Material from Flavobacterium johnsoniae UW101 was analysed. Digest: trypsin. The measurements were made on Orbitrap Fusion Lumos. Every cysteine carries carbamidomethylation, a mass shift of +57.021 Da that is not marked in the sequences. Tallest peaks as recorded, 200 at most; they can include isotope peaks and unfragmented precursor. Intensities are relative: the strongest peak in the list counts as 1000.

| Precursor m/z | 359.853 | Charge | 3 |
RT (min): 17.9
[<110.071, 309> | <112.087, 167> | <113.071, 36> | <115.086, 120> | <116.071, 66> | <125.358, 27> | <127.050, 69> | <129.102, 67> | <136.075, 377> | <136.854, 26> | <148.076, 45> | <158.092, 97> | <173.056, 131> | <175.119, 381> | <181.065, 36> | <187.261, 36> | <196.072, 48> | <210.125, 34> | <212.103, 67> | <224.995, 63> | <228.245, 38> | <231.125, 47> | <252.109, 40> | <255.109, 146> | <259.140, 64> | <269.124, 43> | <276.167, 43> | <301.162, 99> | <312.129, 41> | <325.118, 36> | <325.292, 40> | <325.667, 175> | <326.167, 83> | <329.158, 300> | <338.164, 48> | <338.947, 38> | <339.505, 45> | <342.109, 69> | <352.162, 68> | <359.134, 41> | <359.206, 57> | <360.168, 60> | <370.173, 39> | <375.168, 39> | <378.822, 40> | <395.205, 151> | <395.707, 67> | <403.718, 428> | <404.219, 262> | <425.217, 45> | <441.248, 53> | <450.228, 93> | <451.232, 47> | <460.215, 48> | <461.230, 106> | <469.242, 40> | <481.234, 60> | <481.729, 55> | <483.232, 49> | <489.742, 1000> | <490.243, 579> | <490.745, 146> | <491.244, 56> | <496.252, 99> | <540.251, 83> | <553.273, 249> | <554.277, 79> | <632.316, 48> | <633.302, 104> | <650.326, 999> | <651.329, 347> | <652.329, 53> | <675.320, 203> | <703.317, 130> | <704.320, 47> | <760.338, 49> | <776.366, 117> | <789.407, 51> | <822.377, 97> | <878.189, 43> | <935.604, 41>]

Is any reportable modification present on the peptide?
Modifications to report: none.

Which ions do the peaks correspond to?
112.087 = R-NH3 immonium, 129.102 = a2, 136.075 = Y immonium, 158.092 = y1-NH3, 173.056 = internal GD, 175.119 = y1, 212.103 = internal PGG, 259.140 = y2-NH3, 276.167 = y2, 325.667 = y6++, 326.167 = y6++ M+1, 329.158 = internal GDR, 375.168 = internal PGGY, 395.205 = y7-NH3++, 395.707 = y7-NH3++ M+1, 403.718 = y7++, 404.219 = y7++ M+1, 461.230 = y8++, 481.234 = y9-NH3++, 489.742 = y9++, 490.243 = y9++ M+1, 490.745 = y9++ M+2, 491.244 = y9++ M+3, 496.252 = y4, 553.273 = y5, 554.277 = y5 M+1, 632.316 = y6-H2O, 633.302 = y6-NH3, 650.326 = y6, 651.329 = y6 M+1, 652.329 = y6 M+2, 789.407 = y7-NH3

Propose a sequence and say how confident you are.
VGDRPGGYTR (very strong)

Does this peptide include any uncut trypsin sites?
None present.

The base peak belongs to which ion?
Assignment for m/z 489.742: y9++, i.e. the last 9 residues (GDRPGGYTR), charge 2+.

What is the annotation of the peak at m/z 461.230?
The peak at m/z 461.230 is y8++: the last 8 residues (DRPGGYTR), charge 2+.

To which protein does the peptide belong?
Large ribosomal subunit protein bL17 (rplQ, A5FN14), residues 87 to 96.